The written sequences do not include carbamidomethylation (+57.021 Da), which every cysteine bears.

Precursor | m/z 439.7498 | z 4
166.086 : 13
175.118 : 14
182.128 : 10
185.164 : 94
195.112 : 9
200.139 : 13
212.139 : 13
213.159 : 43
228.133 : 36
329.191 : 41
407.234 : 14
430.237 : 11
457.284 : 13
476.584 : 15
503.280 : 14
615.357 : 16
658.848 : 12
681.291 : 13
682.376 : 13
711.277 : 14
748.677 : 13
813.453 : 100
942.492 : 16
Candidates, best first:
1) VLVQVM(+15.99)KEPTGTKGPR | almost certain, 99%
PTMs: oxidation on M6; Elemental formula: C76H134N22O23S; Monoisotopic mass: 1754.9713 Da; Matched intensity: 75%; Neutral mass: 1754.970 Da; Order not fixed by the main ion series: V1-L2, V3-Q4, V5-K7, P9-T10, G11-T12, G14-P15
Ions assigned: y1 = 175.118, y3 = 329.191, y4 = 457.284, y6 = 615.357, y8 = 813.453, y8^2+ = 407.234, y9 = 942.492, y12^2+ = 658.848, b2 = 213.159, a2 = 185.164, internal VQ-CO = 200.139, internal VQ = 228.133

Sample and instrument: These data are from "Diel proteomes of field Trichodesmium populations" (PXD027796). Recorded for this sample: organism: Trichodesmium; material: colonies of mixed morphology; setting: open ocean surface, subtropical Atlantic; extract: SDS protein extract, tryptic digest. Proteins were digested with trypsin. The instrument was Q Exactive HF.